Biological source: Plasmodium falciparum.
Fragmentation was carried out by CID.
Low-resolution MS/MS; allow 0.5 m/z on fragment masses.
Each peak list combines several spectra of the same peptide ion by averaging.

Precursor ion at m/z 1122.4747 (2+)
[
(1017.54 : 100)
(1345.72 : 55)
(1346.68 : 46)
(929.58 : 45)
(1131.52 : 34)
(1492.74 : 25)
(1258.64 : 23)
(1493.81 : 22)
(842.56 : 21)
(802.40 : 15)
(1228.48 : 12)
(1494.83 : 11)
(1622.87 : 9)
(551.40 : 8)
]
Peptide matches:
#1 YYS[Phospho]EEFSEISSYQQYLK - 0.45
#2 Y[Phospho]YSEEFSEISSYQQYLK - 0.40
#3 YY[Phospho]SEEFSEISSYQQYLK - 0.10
Positional isomers that this scan does not fully resolve.
Peak assignments under the best match:
- 551.40: y4
- 802.40: y13-H2O++
- 842.56: y6
- 929.58: y7
- 1017.54: b8-H3PO4
- 1228.48: b9
- 1258.64: y10
- 1345.72: y11
- 1346.68: y11 M+1
- 1492.74: y12
- 1493.81: y12 M+1